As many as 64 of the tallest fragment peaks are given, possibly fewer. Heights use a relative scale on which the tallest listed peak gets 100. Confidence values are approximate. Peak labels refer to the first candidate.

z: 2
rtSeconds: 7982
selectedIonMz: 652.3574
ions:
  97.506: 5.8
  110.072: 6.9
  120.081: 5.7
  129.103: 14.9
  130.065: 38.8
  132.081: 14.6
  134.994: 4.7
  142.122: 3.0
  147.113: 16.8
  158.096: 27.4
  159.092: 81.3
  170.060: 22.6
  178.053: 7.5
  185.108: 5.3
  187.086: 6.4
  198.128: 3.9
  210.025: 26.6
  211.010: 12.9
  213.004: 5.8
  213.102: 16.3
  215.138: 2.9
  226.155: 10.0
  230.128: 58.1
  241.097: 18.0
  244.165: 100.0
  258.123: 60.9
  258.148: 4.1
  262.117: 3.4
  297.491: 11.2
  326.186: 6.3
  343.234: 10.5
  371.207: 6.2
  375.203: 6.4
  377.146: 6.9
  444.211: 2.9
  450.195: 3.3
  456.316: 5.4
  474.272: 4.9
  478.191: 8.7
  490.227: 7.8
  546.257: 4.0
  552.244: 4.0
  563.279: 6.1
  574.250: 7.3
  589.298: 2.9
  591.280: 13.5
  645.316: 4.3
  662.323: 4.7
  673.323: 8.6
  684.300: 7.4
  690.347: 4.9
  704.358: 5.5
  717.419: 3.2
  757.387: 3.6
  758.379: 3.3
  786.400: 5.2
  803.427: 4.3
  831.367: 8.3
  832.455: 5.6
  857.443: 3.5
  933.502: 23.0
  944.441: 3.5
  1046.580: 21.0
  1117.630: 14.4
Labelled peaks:
ion	m/z
y1 +K	147.113
y2 +P	244.165
y3 +V	343.234
y4 +L	456.316
y7 +DNF	832.455
y8 +T	933.502
y9 +L	1046.580
y10 +A	1117.630
b2 +WA	258.123
b3 +L	371.207
y1-H2O	129.103
y2-H2O	226.155
b6-NH3	684.300
b7-NH3	831.367
b8-NH3	944.441
a2	230.128
int(LT)	215.138
int(NF)	262.117
int(NFL)	375.203
int(DNF)	377.146
int(LTDN)	444.211
int(NFLV)	474.272
int(TDNF)	478.191
int(DNFL)	490.227
imm. F	120.081
imm. W	159.092
Candidate peptides: {"WALTDNFLVPK": 0.99}
Modifications: none
Calculated mass: 1302.6972 Da
Mass error: +2.3 ppm
Order not fixed by the main ion series: D5-F7

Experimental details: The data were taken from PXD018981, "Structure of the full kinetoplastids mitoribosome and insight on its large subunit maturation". Species listed for the study: Leishmania tarentolae and Trypanosoma cruzi cruzi. The enzyme used for digestion was trypsin. The spectra were recorded on Q Exactive.